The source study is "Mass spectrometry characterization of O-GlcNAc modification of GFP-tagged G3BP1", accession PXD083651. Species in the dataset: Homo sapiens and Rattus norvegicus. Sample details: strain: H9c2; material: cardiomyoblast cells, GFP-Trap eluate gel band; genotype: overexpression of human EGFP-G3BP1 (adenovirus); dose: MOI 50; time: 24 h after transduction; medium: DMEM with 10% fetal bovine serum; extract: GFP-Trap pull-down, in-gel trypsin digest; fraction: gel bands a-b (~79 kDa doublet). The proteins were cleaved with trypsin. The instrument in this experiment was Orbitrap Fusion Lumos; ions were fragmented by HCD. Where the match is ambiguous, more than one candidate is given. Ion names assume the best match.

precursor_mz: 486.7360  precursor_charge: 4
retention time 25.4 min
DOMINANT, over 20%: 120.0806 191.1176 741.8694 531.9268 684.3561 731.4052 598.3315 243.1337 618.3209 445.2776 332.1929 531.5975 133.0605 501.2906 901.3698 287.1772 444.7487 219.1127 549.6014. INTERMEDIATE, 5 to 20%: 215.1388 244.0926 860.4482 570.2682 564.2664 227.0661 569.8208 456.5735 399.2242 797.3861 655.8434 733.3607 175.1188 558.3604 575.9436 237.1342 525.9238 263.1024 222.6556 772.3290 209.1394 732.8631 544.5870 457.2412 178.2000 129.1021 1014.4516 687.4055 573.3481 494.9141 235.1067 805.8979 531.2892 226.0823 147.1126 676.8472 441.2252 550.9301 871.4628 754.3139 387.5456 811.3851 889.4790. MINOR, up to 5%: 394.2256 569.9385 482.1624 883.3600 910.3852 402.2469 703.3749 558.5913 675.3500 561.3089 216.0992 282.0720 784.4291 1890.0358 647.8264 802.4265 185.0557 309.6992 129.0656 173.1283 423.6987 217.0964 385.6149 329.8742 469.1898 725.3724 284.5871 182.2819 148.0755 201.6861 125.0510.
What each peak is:
120.0806  F immonium
175.1188  y1
191.1176  a2
215.1388  internal IT
216.0992  internal DQ-CO
219.1127  b2
222.6556  y3++
235.1067  internal FD-CO
243.1337  internal EL
244.0926  internal DQ
263.1024  internal FD
287.1772  y4++
394.2256  y6++
399.2242  y10+++
444.7487  y7++
456.5735  y12+++
494.9141  y13+++
501.2906  y8++
561.3089  y9-NH3++
569.8208  y9++
573.3481  y4
575.9436  y15+++
598.3315  y10++
655.8434  y11++
675.3500  y12-H2O++
684.3561  y12++
732.8631  y13-H2O++
733.3607  y13-NH3++
741.8694  y13++
797.3861  y14-NH3++
805.8979  y14++
871.4628  y7-NH3
Top hit: AFDQDGDGHITVDELRR, firm, 99%
PTMs: none
Precursor error: +0.8 ppm
Protein match: Calmodulin-like protein 5 (CALML5, Q9NZT1)
Species: Homo sapiens
Measured neutral mass: 1942.915 Da
Order not fixed by the main ion series: A1-F2, V12-D13, L15-R16